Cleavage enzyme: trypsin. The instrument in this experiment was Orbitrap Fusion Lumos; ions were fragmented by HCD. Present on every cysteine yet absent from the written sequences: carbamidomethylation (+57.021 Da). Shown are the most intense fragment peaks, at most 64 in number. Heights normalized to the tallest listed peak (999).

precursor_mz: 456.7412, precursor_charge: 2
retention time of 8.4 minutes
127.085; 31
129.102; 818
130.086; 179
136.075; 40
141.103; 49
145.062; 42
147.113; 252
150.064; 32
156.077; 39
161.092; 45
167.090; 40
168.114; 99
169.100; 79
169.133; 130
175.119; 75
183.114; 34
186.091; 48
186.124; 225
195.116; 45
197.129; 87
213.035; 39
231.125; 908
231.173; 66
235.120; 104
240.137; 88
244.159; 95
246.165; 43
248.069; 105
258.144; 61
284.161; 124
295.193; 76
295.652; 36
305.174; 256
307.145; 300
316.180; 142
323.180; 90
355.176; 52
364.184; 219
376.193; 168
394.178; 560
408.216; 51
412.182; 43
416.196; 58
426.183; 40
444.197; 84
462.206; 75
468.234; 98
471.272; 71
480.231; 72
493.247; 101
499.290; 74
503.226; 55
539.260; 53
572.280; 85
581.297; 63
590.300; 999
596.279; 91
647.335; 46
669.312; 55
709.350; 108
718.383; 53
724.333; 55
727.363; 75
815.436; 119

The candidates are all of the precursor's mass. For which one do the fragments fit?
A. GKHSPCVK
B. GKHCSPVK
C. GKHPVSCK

The peptide is GKHPVSCK (C).

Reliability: very high, 99%
What each peak is: 129.10 (y1-H2O) | 130.09 (y1-NH3) | 147.11 (y1) | 168.11 (b2-H2O) | 169.10 (b2-NH3) | 169.13 (PV-CO internal) | 186.12 (b2) | 197.13 (PV internal) | 235.12 (HP internal) | 248.07 (SC internal) | 284.16 (PVS internal) | 295.19 (a3) | 295.65 (y5(2+)) | 305.17 (b3-H2O) | 307.15 (y2) | 355.18 (y6-H2O(2+)) | 364.18 (y6(2+)) | 394.18 (y3) | 444.20 (PVSC internal) | 493.25 (y4) | 590.30 (y5) | 709.35 (y6-H2O) | 727.36 (y6)